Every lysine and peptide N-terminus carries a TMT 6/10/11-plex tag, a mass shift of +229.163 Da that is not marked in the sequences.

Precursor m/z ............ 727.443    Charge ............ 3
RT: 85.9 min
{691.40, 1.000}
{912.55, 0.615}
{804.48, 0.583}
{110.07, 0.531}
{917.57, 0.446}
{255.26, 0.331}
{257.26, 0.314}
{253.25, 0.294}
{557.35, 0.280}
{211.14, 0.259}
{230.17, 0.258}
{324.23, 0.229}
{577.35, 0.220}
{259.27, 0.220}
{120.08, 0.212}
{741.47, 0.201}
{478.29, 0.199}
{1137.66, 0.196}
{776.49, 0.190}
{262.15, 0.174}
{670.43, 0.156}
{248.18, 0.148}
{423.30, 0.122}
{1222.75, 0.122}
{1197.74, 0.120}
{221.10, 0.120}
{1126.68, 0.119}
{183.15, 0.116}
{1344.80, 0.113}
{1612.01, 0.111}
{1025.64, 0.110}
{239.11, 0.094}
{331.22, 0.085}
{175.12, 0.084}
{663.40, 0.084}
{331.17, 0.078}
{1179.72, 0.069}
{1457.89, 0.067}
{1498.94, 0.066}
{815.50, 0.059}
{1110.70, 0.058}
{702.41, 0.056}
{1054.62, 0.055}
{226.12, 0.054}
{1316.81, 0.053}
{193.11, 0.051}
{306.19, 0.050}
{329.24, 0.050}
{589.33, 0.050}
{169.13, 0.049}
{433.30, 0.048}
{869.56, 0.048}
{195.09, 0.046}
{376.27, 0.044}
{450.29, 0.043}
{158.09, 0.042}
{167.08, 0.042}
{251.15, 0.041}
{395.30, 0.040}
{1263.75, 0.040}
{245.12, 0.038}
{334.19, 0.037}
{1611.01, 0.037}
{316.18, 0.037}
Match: TFVNILHTIPLIVVESR
How sure: near certain
Chemical formula: C99[13C]4H171N24[15N]O26 | Share of listed intensity explained: 65% | Bonds covered: 14 of 16 | Measured neutral mass: 2179.307 Da | Order not shown by the fragments: V13-E15
Fragment matches: 175.12 [y1 +R], 262.15 [y2 +S], 589.33 [y5 +VVE], 702.41 [y6 +I], 815.50 [y7 +L], 912.55 [y8 +P], 1025.64 [y9 +I], 1126.68 [y10 +T], 1263.75 [y11 +H], 331.22 [b1 +T], 478.29 [b2 +F], 577.35 [b3 +V], 691.40 [b4 +N], 804.48 [b5 +I], 917.57 [b6 +L], 1054.62 [b7 +H], 158.09 [y1-NH3], 245.12 [y2-NH3], 1137.66 [b8-H2O], 450.29 [a2], 663.40 [a4], 776.49 [a5], 183.15 [internal-IP-CO], 211.14 [internal-IP], 221.10 [internal-HT-H2O], 239.11 [internal-HT], 251.15 [internal-LH], 324.23 [internal-IPL], 423.30 [internal-PLIV], 110.07 [H immonium], 120.08 [F immonium], 230.17 [tag ion]

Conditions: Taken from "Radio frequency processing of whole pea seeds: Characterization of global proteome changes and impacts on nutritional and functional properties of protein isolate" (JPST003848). The analysed material came from Lathyrus oleraceus subsp. oleraceus. Conditions of this sample: material: seed protein isolate. Protein cleavage by trypsin. Spectra from Q Exactive.